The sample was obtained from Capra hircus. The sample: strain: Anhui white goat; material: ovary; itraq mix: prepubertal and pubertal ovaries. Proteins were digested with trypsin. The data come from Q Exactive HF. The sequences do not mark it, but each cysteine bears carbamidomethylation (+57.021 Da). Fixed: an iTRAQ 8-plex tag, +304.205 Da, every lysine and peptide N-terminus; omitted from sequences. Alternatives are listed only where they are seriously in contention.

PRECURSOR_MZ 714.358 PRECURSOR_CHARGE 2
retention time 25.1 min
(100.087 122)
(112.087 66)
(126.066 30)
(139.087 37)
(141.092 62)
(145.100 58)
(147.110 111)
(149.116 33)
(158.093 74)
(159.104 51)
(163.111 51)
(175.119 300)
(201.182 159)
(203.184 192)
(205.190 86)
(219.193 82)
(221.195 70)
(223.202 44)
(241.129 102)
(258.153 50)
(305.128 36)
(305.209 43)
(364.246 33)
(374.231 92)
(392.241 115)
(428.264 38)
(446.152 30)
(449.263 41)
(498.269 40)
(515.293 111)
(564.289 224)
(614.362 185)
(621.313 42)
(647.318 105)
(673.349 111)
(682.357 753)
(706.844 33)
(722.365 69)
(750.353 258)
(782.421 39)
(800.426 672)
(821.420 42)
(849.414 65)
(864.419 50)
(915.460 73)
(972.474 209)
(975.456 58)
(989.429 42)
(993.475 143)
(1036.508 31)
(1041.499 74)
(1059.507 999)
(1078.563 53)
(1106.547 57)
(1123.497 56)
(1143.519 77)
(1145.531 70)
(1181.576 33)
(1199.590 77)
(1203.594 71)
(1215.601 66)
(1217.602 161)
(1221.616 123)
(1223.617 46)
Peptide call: SGDGEVSGLM(ox)R
Estimated probability: 99%
Modified residues: oxidation on M10; Chemical formula: C50[13C]7H98N17[15N]O22S; Share of listed intensity explained: 49%; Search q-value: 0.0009; Order not shown by the fragments: S7-G8
Matched peaks:
mz,ion
112.087,imm(R-NH3)
158.093,y1-NH3
175.119,y1
258.153,y2-CH4SO
305.128,y2-NH3
305.209,intact tag
364.246,a1
392.241,b1
449.263,b2
515.293,y5-CH4SO
564.289,b3
614.362,y6-CH4SO
621.313,b4
682.357,p-CH4SO++
750.353,b5
800.426,y8-CH4SO
821.420,a6
849.414,b6
864.419,y8
972.474,y10-CH4SO
975.456,b8-H2O
993.475,b8
1078.563,a9
1106.547,b9